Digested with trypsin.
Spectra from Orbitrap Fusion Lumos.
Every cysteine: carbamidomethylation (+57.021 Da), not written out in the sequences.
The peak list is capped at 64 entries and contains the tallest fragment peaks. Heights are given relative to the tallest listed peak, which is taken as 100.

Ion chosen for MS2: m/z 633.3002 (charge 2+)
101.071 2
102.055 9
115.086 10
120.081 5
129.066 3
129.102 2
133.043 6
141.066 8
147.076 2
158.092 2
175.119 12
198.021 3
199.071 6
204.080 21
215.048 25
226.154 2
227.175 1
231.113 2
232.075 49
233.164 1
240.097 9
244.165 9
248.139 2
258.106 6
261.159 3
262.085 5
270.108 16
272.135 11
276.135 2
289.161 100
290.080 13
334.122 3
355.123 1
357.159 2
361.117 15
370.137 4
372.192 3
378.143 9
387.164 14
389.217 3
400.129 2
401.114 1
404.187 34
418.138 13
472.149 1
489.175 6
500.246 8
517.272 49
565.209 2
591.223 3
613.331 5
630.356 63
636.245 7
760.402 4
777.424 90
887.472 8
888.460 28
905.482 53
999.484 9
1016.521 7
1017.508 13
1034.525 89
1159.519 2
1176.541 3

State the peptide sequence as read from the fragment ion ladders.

Precursor m/z 633.3002, charge 2+, neutral mass 1264.586 Da.

Take water plus a proton (19.018) as the start and read the y series from the C-terminus:
y1 175.119: +156.101 = R
y2 289.161: +114.042 = N
y3 404.187: +115.026 = D
y4 517.272: +113.085 = L/I
y5 630.356: +113.084 = L/I
y6 777.424: +147.068 = F
y7 905.482: +128.058 = Q
y8 1034.525: +129.043 = E
End of the y ladder to MH+: 231.07 = a mass that would fit A + C(+57.02)

Start at 1.007 (a proton) and follow the b series from the N-terminus:
b2 232.075: +231.068 = a mass that would fit A + C(+57.02)
b3 361.117: +129.042 = E
b4 489.175: +128.058 = Q
b5 636.245: +147.070 = F

That gives (231.068 Da)EQFLLDNR; these steps do not settle the rest. Mass does not tell L from I, so L stands for either.

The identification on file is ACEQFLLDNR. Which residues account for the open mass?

AC[Carbamidomethyl] accounts for the 231.068 gap (calc. 231.068).
The whole peptide comes to 1264.587 Da, against 1264.586 measured.

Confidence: 99%
Annotated peaks: Imm-Q = 101.07, Imm-E = 102.06, Imm-F = 120.08, Imm-C(cam) = 133.04, y_1-NH3 = 158.09, y_1 = 175.12, a_2 = 204.08, int LL = 227.18, b_2 = 232.08, int FL-CO = 233.16, int EQ-H2O = 240.10, int QF-CO = 248.14, int EQ = 258.11, int FL = 261.16, int CE-CO = 262.09, y_2-NH3 = 272.14, int QF = 276.14, y_2 = 289.16, int CE = 290.08, b_3 = 361.12, y_3-NH3 = 387.16, y_6(2+) = 389.22, int CEQ-H2O = 400.13, y_3 = 404.19, int CEQ = 418.14, b_4-NH3 = 472.15, b_4 = 489.18, y_4-NH3 = 500.25, y_4 = 517.27, int CEQF = 565.21, y_5-NH3 = 613.33, y_5 = 630.36, b_5 = 636.25, y_6-NH3 = 760.40, y_6 = 777.42, y_7-H2O = 887.47, y_7-NH3 = 888.46, y_7 = 905.48, y_8-H2O = 1016.52, y_8-NH3 = 1017.51, y_8 = 1034.53, y_9-H2O = 1176.54